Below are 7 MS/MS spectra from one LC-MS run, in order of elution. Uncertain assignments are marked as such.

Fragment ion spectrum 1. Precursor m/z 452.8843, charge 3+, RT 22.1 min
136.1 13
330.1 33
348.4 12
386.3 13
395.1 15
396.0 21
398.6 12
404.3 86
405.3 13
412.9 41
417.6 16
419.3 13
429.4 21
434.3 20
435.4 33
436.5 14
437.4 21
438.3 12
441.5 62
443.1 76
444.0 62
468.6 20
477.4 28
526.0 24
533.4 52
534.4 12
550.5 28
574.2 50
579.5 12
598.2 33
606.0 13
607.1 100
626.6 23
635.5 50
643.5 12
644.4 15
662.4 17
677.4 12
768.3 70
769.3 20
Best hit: no confident match

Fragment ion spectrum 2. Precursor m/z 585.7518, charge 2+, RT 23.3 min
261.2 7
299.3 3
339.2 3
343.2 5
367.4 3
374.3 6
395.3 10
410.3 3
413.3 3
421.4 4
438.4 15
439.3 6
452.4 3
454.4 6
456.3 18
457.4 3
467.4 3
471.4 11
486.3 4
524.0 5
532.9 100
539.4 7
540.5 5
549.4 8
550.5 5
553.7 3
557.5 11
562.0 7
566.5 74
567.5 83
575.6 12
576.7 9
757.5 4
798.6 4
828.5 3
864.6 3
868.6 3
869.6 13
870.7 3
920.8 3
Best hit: ITQAGM(ox)MDC(cam)K
Estimated confidence: 25%
Close rivals: ITQAGMM(ox)DC(cam)K (confidence 15%)
The peaks do not settle the modification site.
Marked peaks under the best match: 757.5 is y6+ | 828.5 is y7+ | 343.2 is b3+ | 471.4 is b5+ | 864.6 is b8+ | 454.4 is b5-NH3+

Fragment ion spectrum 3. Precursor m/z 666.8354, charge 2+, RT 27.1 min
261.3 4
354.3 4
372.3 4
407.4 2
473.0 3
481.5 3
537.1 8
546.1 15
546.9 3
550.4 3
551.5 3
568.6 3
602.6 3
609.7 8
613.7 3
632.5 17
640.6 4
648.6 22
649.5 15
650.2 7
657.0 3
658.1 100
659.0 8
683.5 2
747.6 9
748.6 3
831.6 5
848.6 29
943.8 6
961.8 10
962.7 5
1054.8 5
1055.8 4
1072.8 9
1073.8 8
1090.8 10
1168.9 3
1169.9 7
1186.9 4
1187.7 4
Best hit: EIELTDNKQ(deam)NK
Estimated confidence: 65%
Close rivals: EIELTDN(deam)KQNK (confidence 25%); EIELTDNKQN(deam)K (confidence 5%)
The peaks do not settle the modification site.
Marked peaks under the best match: 261.3 is y2+ | 632.5 is y5+ | 747.6 is y6+ | 848.6 is y7+ | 961.8 is y8+ | 481.5 is y8++ | 1090.8 is y9+ | 546.1 is y9++ | 602.6 is y10++ | 1072.8 is b9+ | 831.6 is y7-NH3+ | 354.3 is b3-H2O+ | 568.6 is b5-H2O+ | 683.5 is b6-H2O+ | 1054.8 is b9-H2O+ | 1168.9 is b10-H2O+ | 1169.9 is b10-NH3+ | 658.1 is precursor-H2O++ | 748.6 is y6+ isotope | 962.7 is y8+ isotope

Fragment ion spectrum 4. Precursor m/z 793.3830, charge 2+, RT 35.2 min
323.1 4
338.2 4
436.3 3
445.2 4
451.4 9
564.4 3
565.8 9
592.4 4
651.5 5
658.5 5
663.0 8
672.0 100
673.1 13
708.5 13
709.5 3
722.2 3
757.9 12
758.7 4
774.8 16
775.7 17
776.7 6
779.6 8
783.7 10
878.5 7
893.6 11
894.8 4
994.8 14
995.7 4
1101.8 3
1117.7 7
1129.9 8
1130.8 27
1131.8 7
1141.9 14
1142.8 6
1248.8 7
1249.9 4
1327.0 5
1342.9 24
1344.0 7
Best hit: (cam)-SDGQFTNAGSIIYR
Estimated confidence: 60%
Close rivals: SD(cam)GQFTNAGSIIYR (confidence 5%)
The peaks do not settle the modification site.
Marked peaks under the best match: 338.2 is y2+ | 451.4 is y3+ | 651.5 is y5+ | 708.5 is y6+ | 893.6 is y8+ | 994.8 is y9+ | 1141.9 is y10+ | 1327.0 is y12+ | 445.2 is b4+ | 592.4 is b5+ | 878.5 is b8+ | 1248.8 is b12+ | 1117.7 is b11-H2O+ | 709.5 is y6+ isotope | 894.8 is y8+ isotope | 995.7 is y9+ isotope | 1142.8 is y10+ isotope | 1249.9 is b12+ isotope

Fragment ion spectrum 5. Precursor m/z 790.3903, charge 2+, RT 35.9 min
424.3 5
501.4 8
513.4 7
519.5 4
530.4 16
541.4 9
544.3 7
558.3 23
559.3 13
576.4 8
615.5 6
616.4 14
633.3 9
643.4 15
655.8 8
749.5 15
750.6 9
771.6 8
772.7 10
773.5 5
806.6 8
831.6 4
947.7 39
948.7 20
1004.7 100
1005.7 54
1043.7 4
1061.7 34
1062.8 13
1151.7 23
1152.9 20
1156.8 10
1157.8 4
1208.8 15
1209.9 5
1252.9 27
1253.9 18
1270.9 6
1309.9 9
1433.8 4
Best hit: no reliable match

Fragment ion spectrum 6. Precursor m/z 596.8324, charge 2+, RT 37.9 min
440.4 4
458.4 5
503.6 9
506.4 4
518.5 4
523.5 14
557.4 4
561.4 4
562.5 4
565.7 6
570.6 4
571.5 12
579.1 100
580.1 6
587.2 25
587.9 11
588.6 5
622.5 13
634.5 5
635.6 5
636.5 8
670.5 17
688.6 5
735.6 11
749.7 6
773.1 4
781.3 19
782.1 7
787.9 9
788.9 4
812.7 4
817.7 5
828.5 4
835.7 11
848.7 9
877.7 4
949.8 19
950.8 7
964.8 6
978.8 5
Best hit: (cam)-VSTLLVFDNK
Estimated confidence: 85%
Modified residues: carbamidomethylation on the N-terminus
Marked peaks: 523.5 is y4+ | 622.5 is y5+ | 735.6 is y6+ | 848.7 is y7+ | 949.8 is y8+ | 458.4 is b4+ | 571.5 is b5+ | 670.5 is b6+ | 817.7 is b7+ | 506.4 is y4-NH3+ | 440.4 is b4-H2O+ | 587.9 is precursor-H2O++ | 950.8 is y8+ isotope

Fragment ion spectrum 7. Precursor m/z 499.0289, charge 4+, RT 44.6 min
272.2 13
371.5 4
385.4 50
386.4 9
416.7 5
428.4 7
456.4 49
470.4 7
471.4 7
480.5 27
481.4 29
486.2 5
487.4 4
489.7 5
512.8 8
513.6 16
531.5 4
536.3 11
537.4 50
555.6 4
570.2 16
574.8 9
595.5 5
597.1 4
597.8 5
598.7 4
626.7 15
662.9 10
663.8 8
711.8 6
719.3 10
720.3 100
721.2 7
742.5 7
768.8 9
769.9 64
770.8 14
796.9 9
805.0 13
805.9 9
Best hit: (cam)-KMYDFLDKLINVALPR
Estimated confidence: 50%
Close rivals: KMYD(cam)FLDKLINVALPR (confidence 5%); K(cam)MYDFLDKLINVALPR (confidence 5%); KM(cam)YDFLDKLINVALPR (confidence 5%)
The peaks do not settle the modification site.
Marked peaks under the best match: 272.2 is y2+ | 385.4 is y3+ | 456.4 is y4+ | 555.6 is y5+ | 570.2 is y10++ | 626.7 is y11++ | 595.5 is b4+ | 742.5 is b5+ | 428.4 is b6++ | 662.9 is b10++ | 720.3 is b11++ | 769.9 is b12++ | 513.6 is b12+++ | 805.0 is b13++ | 574.8 is b14+++ | 480.5 is b3+ or b11+++ | 537.4 is b13+++ or y5-H2O+ | 386.4 is y3+ isotope

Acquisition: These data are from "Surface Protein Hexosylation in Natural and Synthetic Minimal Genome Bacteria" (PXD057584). The study covers Mycoplasmoides genitalium G37 and Mycoplasma mycoides subsp. capri str. GM12. The study tests whether the surface protein hexosylation system, which uses hexoses cleaved from exogenous oligosaccharides, is conserved in minimal-genome mycoplasmas, including the synthetic minimal bacterium JCVI-Syn3A. Membrane-enriched proteins were digested and analysed by LC-MS/MS to find hexosylated peptides and sites. Sample details: strain: JCVI-Syn3A; material: membrane-enriched cell fraction; genotype: synthetic minimal genome; medium: SP4 medium with 3 mg/mL maltose; time: stationary phase; extract: trypsin/Lys-C digest, C18 cleanup. enzyme=trypsin. The measurements were made on LTQ Orbitrap Velos Pro. Low-resolution MS/MS; allow 0.5 m/z on fragment masses.